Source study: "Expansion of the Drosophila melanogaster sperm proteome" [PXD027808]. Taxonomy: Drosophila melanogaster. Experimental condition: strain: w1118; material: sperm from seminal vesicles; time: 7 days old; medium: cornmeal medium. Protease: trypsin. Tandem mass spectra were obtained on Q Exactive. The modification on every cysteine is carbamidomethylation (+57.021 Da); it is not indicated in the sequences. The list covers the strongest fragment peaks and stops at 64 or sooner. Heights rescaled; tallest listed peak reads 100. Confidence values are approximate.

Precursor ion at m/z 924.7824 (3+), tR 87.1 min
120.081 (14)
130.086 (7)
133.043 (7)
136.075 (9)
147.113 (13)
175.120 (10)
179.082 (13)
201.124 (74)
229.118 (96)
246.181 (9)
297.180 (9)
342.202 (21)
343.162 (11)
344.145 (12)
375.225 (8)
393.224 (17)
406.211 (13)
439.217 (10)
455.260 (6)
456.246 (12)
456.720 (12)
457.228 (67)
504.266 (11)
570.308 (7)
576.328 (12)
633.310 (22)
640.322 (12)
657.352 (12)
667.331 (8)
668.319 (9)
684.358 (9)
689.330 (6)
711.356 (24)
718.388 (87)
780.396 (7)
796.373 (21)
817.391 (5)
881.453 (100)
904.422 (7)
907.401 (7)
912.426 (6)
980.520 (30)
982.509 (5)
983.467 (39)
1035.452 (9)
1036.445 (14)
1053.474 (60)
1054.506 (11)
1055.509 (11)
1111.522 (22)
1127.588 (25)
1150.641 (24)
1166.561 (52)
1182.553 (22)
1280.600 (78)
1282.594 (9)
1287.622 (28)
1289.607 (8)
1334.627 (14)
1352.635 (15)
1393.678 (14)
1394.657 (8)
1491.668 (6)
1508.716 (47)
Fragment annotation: 147.113 (y1), 689.330 (y6), 817.391 (y8), 904.422 (y9), 668.319 (y13^2), 130.086 (y1-NH3), 201.124 (y2-NH3), 1334.627 (y25-NH3^2), 120.081 (immonium F)
Putative peptide: SGAFGQIFRPDNFVFGQSGAGNNWAK
Confidence in the match: tentative, 60%
Competing matches: none in contention
Precursor neutral mass: 2771.325 Da
Likely co-fragmented peptide: HFAGNLASGGAAGATSLCFVYPLDFAR, 3+, precursor 924.12. Ions: 175.120 (y1), 393.224 (y3), 711.356 (b7), 718.388 (y6), 912.426 (b10), 980.520 (y8), 983.467 (b11), 1054.506 (b12), 1111.522 (b13), 1127.588 (y9), 1182.553 (b14)